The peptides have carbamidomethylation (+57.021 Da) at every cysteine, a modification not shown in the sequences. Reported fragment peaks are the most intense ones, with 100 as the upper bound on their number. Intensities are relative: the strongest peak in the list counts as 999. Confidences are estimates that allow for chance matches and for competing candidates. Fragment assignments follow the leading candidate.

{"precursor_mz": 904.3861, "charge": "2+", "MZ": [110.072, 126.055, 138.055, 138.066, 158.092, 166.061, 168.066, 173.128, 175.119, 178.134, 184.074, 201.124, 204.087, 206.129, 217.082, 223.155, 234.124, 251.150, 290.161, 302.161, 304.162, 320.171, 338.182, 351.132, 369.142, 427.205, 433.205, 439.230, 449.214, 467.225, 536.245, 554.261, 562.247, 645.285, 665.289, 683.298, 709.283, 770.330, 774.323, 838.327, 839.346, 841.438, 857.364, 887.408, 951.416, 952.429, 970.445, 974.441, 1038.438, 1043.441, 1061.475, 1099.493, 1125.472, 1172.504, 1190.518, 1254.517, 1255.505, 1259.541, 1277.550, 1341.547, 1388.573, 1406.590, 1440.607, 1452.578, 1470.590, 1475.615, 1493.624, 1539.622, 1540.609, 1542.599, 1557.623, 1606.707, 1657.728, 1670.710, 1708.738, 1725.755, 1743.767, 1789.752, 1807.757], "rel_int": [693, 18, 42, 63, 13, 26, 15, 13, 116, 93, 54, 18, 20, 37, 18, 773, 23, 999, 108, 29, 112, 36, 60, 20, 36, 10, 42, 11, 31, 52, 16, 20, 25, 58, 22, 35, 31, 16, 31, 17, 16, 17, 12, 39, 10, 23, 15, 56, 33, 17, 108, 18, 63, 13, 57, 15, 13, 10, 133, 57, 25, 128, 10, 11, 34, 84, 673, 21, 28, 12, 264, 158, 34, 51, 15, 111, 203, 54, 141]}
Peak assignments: 110.072 is immonium H, 158.092 is y1-NH3, 173.128 is int LS-CO, 175.119 is y1, 201.124 is int LS, 217.082 is int SE, 223.155 is a2, 251.150 is b2, 304.162 is y2, 320.171 is b3-H2O, 338.182 is b3, 433.205 is y3, 439.230 is a4, 449.214 is b4-H2O, 467.225 is b4, 536.245 is b5-H2O, 554.261 is b5, 562.247 is y4, 645.285 is y5-CH4SO, 665.289 is b6-H2O, 683.298 is b6, 709.283 is y5, 770.330 is b7, 774.323 is y6-CH4SO, 838.327 is y6, 839.346 is b8-H2O, 857.364 is b8, 887.408 is y7-CH4SO, 951.416 is y7, 952.429 is b9-H2O, 970.445 is b9, 974.441 is y8-CH4SO, 1038.438 is y8, 1061.475 is y9-CH4SO, 1099.493 is b10, 1125.472 is y9, 1190.518 is y10-CH4SO, 1254.517 is y10, 1277.550 is y11-CH4SO, 1341.547 is y11, 1406.590 is y12-CH4SO, 1440.607 is b13-CH4SO, 1452.578 is y12-H2O, 1470.590 is y12, 1493.624 is y13-CH4SO, 1539.622 is y13-H2O, 1540.609 is y13-NH3, 1557.623 is y13, 1606.707 is y14-CH4SO, 1670.710 is y14, 1807.757 is precursor
Sequence: HLSESESSLEM[Oxidation]EEER (0.99)
Formula: C71H114N20O33S
Order not shown by the fragments: none

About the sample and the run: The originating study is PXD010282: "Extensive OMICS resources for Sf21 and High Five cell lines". Species listed for the study: Spodoptera frugiperda and Trichoplusia ni. Conditions of this sample: strain: Sf21; material: cells; extract: tryptic peptides, high pH reversed-phase prefractionated; method: MaxQuant Andromeda peak list, HCD FTMS. The proteins underwent trypsin digestion. The software merged each recognised isotope cluster into one peak at charge 1.